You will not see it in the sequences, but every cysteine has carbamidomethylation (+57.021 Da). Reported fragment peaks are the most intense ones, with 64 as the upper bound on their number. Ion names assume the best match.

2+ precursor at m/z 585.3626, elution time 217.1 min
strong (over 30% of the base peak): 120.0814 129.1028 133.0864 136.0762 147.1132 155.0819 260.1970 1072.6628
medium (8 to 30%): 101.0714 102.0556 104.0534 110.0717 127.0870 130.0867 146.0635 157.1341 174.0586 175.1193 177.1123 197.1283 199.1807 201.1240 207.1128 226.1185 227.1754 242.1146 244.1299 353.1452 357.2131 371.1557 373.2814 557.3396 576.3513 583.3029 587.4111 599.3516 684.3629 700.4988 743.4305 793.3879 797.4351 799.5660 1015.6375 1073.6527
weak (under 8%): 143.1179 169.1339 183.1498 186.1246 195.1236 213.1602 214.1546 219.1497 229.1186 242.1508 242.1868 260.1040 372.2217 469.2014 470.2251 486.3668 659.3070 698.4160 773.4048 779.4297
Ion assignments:
ion	m/z
y1 +K	147.1132
y2 +L	260.1970
y3 +L	373.2814
y4 +L	486.3668
y5 +T	587.4111
y6 +L	700.4988
y7 +V	799.5660
y9 +SE	1015.6375
y10 +G	1072.6628
b2 +PG	155.0819
b3 +S	242.1146
b4 +E	371.1557
b5 +V	470.2251
b6 +L	583.3029
b7 +T	684.3629
b8 +L	797.4351
y1-H2O	129.1028
y1-NH3	130.0867
y2-H2O	242.1868
b4-H2O	353.1452
b8-H2O	779.4297
a2	127.0870
parent-H2O 2+	576.3513
imm. E	102.0556
Likeliest peptide: PGSEVLTLLLK 0.99
Chemical formula: C54H96N12O16 | Precursor error: +3.4 ppm | Protein match: Telomere-associated protein RIF1 (RIF1, Q5UIP0) | Taxon: Homo sapiens | Order not shown by the fragments: none

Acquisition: The sample is from Homo sapiens. The sample: material: cell line; strain: IGROV1CP. The digesting enzyme was trypsin. For these spectra the fragmentation method was HCD.